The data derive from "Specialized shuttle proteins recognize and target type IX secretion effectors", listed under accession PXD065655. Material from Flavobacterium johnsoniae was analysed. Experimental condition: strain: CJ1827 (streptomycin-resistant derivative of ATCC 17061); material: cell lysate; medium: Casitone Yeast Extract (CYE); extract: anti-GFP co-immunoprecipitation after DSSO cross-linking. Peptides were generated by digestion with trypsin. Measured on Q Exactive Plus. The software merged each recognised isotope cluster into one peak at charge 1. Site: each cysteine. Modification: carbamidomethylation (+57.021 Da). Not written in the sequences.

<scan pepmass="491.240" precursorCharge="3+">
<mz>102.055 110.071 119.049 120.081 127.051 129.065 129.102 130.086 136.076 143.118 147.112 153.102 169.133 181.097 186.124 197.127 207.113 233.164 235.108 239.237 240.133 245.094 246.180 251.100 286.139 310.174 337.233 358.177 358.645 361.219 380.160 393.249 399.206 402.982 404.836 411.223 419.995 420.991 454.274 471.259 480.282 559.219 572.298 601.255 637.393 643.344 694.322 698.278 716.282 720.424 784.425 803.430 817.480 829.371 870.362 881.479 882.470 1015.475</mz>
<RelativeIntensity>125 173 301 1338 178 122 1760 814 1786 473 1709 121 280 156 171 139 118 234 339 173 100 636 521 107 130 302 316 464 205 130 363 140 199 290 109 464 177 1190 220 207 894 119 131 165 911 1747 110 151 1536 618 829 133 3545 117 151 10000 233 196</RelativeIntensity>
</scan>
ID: AGGKGDDDIYSFVK
Conf.: 0.99
Could also be: nothing close
PTMs: none
Formula: C65H98N16O23
Intensity explained: 35%
Bond coverage: 8 of 13
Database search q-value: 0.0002
From protein: Outer membrane protein OmpA (SAMN05444388_104100, A0A1M6V6X6)
Protein's organism: Flavobacterium johnsoniae
Annotated peaks:
147.112	y1
246.180	y2
393.249	y3
197.127	y3²⁺
480.282	y4
643.344	y5
129.065	b2
601.255	b7
716.282	b8
358.645	b8²⁺
829.371	b9
129.102	y1-H2O
130.086	y1-NH3
235.108	b6-NH3²⁺
698.278	b8-H2O
120.081	immonium F
136.076	immonium Y